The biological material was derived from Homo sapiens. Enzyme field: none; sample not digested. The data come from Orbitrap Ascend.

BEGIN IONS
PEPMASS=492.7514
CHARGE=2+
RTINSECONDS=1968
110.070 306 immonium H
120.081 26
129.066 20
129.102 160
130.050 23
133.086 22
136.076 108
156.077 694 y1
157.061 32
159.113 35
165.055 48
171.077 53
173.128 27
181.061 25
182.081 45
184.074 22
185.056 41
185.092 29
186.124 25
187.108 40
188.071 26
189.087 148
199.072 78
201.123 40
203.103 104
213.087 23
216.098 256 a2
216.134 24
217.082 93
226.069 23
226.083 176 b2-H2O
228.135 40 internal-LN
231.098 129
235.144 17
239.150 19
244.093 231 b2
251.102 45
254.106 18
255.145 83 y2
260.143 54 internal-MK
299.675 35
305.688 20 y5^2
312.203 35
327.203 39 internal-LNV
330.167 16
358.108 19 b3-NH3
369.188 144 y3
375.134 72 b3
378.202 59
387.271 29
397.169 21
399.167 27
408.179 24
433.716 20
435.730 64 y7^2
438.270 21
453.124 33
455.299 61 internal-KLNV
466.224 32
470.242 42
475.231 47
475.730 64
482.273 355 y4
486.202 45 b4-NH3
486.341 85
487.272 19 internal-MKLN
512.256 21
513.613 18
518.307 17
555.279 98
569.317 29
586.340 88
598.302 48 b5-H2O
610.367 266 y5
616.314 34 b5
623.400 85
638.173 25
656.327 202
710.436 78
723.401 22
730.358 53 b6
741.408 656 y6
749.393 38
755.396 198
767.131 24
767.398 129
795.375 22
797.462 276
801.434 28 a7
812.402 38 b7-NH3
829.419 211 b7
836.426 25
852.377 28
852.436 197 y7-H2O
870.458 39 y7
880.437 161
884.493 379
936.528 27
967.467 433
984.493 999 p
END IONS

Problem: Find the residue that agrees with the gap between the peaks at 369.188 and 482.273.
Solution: The residue matching the gap of 113.085 is leucine or isoleucine (L/I), residue mass 113.084.

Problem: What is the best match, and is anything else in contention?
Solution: NEMKLNVH (confidence 0.99)
Likely interfering peptide: TEVTGHRW/2 at m/z 493.25, with 231.098 b2; 330.167 b3; 555.279 y4; 656.327 y5; 755.396 y6